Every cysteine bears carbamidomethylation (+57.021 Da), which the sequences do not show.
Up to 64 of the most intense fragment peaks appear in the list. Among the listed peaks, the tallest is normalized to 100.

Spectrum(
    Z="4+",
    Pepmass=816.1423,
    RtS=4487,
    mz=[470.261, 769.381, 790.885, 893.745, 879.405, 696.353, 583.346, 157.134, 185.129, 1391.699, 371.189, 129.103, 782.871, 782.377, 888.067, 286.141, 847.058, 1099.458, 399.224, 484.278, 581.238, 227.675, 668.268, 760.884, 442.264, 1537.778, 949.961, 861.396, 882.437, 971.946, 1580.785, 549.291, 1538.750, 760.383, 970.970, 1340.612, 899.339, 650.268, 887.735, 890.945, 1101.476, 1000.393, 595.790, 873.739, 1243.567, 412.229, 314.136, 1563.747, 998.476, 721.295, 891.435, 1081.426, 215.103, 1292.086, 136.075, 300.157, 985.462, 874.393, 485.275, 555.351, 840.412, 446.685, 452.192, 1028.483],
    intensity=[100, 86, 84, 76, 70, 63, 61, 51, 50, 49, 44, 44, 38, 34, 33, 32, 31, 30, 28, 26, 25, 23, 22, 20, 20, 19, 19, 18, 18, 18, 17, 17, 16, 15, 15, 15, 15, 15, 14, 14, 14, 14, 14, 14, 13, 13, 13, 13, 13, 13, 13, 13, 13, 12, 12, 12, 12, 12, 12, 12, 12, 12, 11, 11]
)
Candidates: {"AIVDALPPPCESACTVPTDVDK(+43.01)WFHHQK": "doubtful"}
Neutral mass: 3260.540 Da
Peak identities:
y1-H2O	129.10
a2	157.13
b2	185.13
internal-VD	215.10
internal-VDA	286.14
internal-DAL	300.16
internal-PTD	314.14
b4	399.22
y3	412.23
a5	442.26
b5	470.26
y4	549.29
a6	555.35
internal-PPPCE	581.24
b6	583.35
internal-PPPCES	668.27
y5	696.35
y12-NH3(2+)	782.38
y12(2+)	790.89
y13(2+)	840.41
y21(3+)	861.40
y6	882.44
y14(2+)	890.95
y22(3+)	893.75
y12-NH3	1563.75

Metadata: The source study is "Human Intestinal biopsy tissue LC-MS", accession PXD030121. Taxonomy: Homo sapiens. The protease used was trypsin. Peptides were fragmented with HCD and the spectra were recorded on Orbitrap Exploris 480.